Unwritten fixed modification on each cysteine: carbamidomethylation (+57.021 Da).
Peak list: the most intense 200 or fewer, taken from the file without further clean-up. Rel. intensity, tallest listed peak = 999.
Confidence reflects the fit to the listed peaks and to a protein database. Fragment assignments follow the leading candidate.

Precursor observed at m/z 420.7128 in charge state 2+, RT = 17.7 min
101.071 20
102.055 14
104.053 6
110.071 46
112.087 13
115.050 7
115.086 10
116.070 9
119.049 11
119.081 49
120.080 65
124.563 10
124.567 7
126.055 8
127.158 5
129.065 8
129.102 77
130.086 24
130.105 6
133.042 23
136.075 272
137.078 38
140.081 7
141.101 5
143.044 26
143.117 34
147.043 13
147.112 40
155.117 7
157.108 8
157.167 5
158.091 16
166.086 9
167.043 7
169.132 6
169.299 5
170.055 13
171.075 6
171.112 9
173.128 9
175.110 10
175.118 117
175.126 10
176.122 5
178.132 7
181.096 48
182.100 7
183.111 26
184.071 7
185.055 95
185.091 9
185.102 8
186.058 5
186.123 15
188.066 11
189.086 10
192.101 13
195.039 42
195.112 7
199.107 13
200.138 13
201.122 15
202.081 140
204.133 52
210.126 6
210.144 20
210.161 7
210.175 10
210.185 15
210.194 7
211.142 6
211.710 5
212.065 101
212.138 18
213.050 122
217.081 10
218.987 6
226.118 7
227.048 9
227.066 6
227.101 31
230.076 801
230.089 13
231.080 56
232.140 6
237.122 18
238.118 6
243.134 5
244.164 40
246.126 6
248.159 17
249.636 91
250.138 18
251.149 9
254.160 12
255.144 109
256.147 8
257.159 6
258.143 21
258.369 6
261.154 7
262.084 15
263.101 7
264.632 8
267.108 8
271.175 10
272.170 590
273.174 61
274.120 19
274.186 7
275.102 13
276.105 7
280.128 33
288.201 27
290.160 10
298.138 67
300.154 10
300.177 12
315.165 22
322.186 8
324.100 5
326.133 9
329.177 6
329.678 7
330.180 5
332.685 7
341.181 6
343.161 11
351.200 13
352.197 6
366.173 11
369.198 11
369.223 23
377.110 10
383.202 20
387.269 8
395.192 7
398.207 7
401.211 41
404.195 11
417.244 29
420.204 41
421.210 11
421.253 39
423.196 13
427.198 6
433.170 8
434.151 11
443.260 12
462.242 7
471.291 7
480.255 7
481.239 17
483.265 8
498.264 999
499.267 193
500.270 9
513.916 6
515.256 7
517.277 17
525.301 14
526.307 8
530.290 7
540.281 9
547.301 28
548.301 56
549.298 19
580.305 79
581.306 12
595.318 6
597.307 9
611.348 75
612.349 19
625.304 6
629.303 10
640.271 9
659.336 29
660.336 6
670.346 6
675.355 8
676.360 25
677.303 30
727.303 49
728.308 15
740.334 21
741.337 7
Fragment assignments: 175.118 is y1 +R | 272.170 is y2 +P | 401.211 is y3 +E | 498.264 is y4 +P | 249.636 is y4^2 | 611.348 is y5 +I | 230.076 is b2 +DN | 343.161 is b3 +I | 157.108 is y1-H2O | 158.091 is y1-NH3 | 254.160 is y2-H2O | 255.144 is y2-NH3 | 383.202 is y3-H2O | 480.255 is y4-H2O | 481.239 is y4-NH3 | 212.065 is b2-H2O | 213.050 is b2-NH3 | 326.133 is b3-NH3 | 202.081 is a2 | 315.165 is a3 | 199.107 is int PE-CO | 211.142 is int IP | 227.101 is int PE | 102.055 is imm(E) | 112.087 is imm(R-NH3) | 176.122 is y1 iso1 | 231.080 is b2 iso1 | 250.138 is y4^2 iso1 | 256.147 is y2-NH3 iso1 | 273.174 is y2 iso1 | 499.267 is y4 iso1 | 500.270 is y4 iso2 | 612.349 is y5 iso1
Best candidate: DNIPEPR
How sure: 0.98
Chemical formula: C35H57N11O13 | Intensity explained: 58% | Backbone bonds with an ion: 5 of 6 | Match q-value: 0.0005 | Protein: Metalloendopeptidase (LOC116293897, A0A6P8HLH9) | Residues the ladder does not order: D1-N2

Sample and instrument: Organism of origin: Actinia fragacea. The sample: extract: SDT buffer protein extract, trypsin digest. Digestion: trypsin. The spectra come from Q Exactive HF, and fragmentation was by HCD.